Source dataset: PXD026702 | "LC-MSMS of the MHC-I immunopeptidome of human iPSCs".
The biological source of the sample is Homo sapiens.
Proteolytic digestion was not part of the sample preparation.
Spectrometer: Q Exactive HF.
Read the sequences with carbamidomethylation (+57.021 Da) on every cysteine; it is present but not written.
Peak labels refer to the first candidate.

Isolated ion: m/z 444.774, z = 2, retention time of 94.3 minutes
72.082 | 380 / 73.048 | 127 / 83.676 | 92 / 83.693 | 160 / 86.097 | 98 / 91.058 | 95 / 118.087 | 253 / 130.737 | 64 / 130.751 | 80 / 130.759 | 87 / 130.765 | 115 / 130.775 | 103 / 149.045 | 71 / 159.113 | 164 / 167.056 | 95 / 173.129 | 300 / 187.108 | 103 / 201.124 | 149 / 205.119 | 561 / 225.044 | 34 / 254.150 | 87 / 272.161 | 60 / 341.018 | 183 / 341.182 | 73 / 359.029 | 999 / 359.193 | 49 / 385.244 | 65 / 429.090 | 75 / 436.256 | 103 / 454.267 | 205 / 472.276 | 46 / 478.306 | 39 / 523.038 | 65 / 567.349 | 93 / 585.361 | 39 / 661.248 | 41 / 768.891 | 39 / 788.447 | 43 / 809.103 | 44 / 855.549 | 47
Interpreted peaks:
y2: 205.119
imm(V): 72.082
a2: 173.129
y1: 118.087
b5-18: 454.267
b2: 201.124
y2-18: 187.108
imm(L/I): 86.097
b6-18: 567.349
b3-18: 254.150
b4-18: 341.182
internal LASL: 385.244
b3: 272.161
b4: 359.193
b5: 472.276
b6: 585.361
Ranked matches:
1. SLASLLVSV | near certain, 99%
Modifications: none
Elemental formula: C40H73N9O13
Backbone bonds with an ion: 7 of 8
Source protein: Exosome complex component RRP42 (EXOSC7, Q15024)
Observed mass: 887.533 Da
Residues the ladder does not order: S1-L2